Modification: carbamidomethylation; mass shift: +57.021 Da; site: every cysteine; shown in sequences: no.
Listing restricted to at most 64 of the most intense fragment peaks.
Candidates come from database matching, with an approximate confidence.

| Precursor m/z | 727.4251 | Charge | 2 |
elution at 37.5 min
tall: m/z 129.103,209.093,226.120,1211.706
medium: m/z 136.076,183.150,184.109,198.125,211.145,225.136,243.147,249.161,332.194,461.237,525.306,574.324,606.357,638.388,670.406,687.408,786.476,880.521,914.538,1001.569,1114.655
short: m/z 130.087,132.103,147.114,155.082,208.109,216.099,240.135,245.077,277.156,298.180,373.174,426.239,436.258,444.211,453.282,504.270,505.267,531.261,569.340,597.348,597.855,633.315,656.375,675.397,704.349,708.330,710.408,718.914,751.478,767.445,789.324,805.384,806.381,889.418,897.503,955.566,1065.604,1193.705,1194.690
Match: NKPLSQVLLEGQK, 99%
Modifications: none
Precursor error: +3.9 ppm
Backbone bonds with an ion: 11 of 12
Organism: Homo sapiens
Neutral mass: 1452.836 Da
Order not shown by the fragments: G11-Q12
What each peak is:
y1	147.114
y3	332.194
y4	461.237
y5	574.324
y6	687.408
y7	786.476
y8	914.538
y9	1001.569
y10	1114.655
y11	1211.706
y11^2+	606.357
y12^2+	670.406
b2	243.147
b4	453.282
b7	767.445
y1-H2O	129.103
y1-NH3	130.087
y4-NH3	444.211
y8-NH3	897.503
y11-H2O	1193.705
y11-NH3	1194.690
y11-H2O^2+	597.348
b2-H2O	225.136
b2-NH3	226.120
b4-NH3	436.258
p-NH3^2+	718.914
int PL-CO	183.150
int PL	211.145
int SQ	216.099
int PLS	298.180
int PLSQ	426.239
int PLSQV	525.306
int PLSQVL	638.388

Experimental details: This sample is of Homo sapiens origin. Fragmentation = HCD.